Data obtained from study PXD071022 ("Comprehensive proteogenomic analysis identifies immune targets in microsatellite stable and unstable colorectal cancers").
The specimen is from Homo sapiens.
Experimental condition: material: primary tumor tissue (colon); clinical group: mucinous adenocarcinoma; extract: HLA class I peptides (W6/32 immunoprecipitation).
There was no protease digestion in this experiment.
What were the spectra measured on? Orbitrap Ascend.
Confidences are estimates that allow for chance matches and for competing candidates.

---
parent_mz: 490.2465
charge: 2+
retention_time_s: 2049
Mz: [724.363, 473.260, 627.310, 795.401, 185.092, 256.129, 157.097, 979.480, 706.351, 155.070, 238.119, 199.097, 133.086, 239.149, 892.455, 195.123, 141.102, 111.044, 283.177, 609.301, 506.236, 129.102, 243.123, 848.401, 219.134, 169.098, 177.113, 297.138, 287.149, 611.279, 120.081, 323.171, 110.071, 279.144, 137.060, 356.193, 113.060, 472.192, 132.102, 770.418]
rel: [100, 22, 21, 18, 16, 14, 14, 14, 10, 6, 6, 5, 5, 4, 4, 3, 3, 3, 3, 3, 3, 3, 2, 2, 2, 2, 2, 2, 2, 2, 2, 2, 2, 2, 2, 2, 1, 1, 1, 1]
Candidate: SPAPPSSHSL
Assignment confidence: 99%
Other candidates: none close
Modified residues: none | Formula: C42H66N12O15 | Monoisotopic mass: 978.4771 Da | Error: +1.4 ppm | Share of listed intensity explained: 75% | Bond coverage: 7 of 9 | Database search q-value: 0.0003 | Precursor neutral mass: 978.478 Da
Annotation: Imm-H 110.071 | y1 132.102 | int(PA-CO) 141.102 | a2 157.097 | int(PA) 169.098 | b2 185.092 | y2 219.134 | b3-H2O 238.119 | b3 256.129 | y3 356.193 | int(PPSSH) 506.236 | y6-H2O 609.301 | y6 627.310 | y7-H2O 706.351 | y7 724.363 | y8 795.401 | y9 892.455 | precursor 979.480